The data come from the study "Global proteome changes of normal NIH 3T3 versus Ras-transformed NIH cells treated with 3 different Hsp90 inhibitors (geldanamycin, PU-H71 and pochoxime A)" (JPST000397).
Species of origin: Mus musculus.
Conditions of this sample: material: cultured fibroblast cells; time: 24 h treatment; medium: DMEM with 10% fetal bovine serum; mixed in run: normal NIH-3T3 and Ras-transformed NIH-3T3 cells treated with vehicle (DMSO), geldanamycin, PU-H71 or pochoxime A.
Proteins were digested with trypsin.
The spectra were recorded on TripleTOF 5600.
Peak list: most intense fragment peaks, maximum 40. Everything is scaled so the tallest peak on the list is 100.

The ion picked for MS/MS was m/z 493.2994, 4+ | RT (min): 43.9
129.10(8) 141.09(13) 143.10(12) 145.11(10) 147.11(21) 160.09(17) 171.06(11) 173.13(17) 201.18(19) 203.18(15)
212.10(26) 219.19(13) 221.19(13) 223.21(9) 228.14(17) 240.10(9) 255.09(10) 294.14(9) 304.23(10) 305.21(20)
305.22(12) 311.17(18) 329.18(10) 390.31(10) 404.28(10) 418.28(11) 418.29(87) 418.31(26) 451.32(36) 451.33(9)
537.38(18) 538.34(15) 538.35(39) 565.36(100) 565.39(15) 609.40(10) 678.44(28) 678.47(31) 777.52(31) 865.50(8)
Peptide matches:
1) [+304.2054]-LFLVQTVQQASK[+304.2054]	99%
PTMs: an iTRAQ 8-plex tag on the N-terminus and an iTRAQ 8-plex tag on K12; Formula: C76[13C]14H152N22[15N]2O24; Precursor mass error: -6.9 ppm; Share of listed intensity explained: 47%; Backbone bonds with an ion: 7 of 11; Source protein: Latexin (Lxn, P70202); Residues: 31-42; Order not shown by the fragments: Q5-V7, Q8-A10
Peak assignments: intact tag (305.21); a1 (390.31); b1 (418.29); y1 (451.32); a2 (537.38); y2 (538.35); b2 (565.36); b3 (678.44); b4 (777.52); y5 (865.50)